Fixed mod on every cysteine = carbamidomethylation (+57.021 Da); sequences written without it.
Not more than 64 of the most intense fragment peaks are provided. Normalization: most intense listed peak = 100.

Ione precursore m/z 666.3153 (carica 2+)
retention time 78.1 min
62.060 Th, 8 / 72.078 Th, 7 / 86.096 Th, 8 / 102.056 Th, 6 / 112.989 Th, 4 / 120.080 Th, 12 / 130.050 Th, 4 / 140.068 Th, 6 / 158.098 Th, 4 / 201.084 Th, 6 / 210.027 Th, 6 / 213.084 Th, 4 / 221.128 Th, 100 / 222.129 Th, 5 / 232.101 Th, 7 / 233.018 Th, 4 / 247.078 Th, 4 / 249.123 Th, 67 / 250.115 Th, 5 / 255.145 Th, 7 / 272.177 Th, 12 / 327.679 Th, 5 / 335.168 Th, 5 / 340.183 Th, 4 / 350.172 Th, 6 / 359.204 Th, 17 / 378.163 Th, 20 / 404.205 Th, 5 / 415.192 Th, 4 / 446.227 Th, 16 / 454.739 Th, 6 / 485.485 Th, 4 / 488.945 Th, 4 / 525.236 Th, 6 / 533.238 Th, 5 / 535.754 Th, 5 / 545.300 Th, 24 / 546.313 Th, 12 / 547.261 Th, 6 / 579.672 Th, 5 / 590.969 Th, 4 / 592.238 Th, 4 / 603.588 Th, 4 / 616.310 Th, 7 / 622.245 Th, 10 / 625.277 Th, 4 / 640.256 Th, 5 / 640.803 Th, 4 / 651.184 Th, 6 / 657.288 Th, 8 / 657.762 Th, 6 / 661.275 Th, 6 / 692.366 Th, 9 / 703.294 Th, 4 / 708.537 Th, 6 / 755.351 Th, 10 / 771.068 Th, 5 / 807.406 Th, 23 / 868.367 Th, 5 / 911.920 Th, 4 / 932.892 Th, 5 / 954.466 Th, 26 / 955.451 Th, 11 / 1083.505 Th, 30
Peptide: TFEFDFVSSPR
Probability correct: 0.99
Modified residues: none | Molecular formula: C62H86N14O19 | Theoretical neutral mass: 1330.6194 Da | Error: -2.5 ppm | Intensity explained: 61% | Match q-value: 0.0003
Assignments: 221.128 [a2], 249.123 [b2], 1083.505 [y9], 954.466 [y8], 545.300 [y5], 807.406 [y7], 378.163 [b3], 359.204 [y3], 446.227 [y4], 272.177 [y2], 120.080 [F immonium], 622.245 [b5-H2O], 692.366 [y6], 255.145 [y2-NH3], 525.236 [b4], 350.172 [a3], 404.205 [y7^2+], 640.256 [b5]

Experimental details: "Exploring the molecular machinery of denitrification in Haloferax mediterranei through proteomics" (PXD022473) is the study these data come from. Sample source (organism): Haloferax mediterranei ATCC 33500. The study characterises the membrane proteome of the haloarchaeon Haloferax mediterranei grown anaerobically with nitrate (denitrifying conditions). Membranes were solubilised with Triton X-100 into micelles, which were enriched for denitrification enzymes by two anion-exchange chromatography steps, and the crude extract and eluates were analysed by LC-MS/MS. Recorded for this sample: strain: R-4 (ATCC 33500); material: membrane fraction (detergent micelles); genotype: wild type; treatment: anaerobic with 50 mM nitrate (denitrifying); time: 6 days anaerobic incubation; medium: 20% salt water with 0.5% yeast extract; extract: Triton X-100 solubilised membrane proteins; method: reversed-phase peptide LC, positive ESI QTOF, Auto MS/MS. Enzymatic digestion was performed using trypsin. Note that fragmentation was by CID.